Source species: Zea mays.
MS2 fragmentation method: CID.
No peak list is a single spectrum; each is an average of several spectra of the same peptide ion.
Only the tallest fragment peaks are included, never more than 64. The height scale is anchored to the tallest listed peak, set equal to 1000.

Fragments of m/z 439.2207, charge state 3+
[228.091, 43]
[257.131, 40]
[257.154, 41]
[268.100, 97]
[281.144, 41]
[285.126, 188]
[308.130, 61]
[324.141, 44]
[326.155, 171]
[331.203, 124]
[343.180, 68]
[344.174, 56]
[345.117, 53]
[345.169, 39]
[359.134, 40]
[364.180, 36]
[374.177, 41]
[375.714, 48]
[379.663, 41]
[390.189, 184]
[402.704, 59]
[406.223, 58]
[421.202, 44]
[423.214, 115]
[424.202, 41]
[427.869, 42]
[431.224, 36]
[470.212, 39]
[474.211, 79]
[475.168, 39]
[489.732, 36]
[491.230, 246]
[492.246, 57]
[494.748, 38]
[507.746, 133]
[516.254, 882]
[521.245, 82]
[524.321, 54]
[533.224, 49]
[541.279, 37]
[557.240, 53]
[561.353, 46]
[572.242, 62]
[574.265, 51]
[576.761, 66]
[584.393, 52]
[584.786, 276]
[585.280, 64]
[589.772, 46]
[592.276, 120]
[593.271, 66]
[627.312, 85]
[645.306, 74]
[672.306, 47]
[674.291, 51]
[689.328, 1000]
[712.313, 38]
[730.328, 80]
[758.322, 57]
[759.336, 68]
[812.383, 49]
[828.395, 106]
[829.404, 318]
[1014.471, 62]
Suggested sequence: FHWRPTC(cam)GVR
Estimated probability: 99%
Elemental formula: C59H86N20O13S | Monoisotopic mass: 1314.6404 Da | Matched intensity: 63% | Bond coverage: 7 of 9 | From protein: Catalase isozyme 2 (CAT2, P12365) | Location: 223-232 | Order not shown by the fragments: G8-R10
Assigned peaks:
689.328	y6
516.254	y8++
584.786	y9++
491.230	y4
285.126	b2
390.189	y9+++
507.746	y8-NH3++
331.203	y3
592.276	y5
423.214	y7++
828.395	y7-NH3
627.312	b4
474.211	y4-NH3
343.180	int WR
593.271	y5 13C
585.280	y9++ 13C
1014.471	y8-NH3
574.265	y5-H2O
672.306	y6-NH3
324.141	int HW
257.154	y2-NH3
359.134	int PTC(cam)
257.131	a2
345.169	y6++
541.279	int WRPT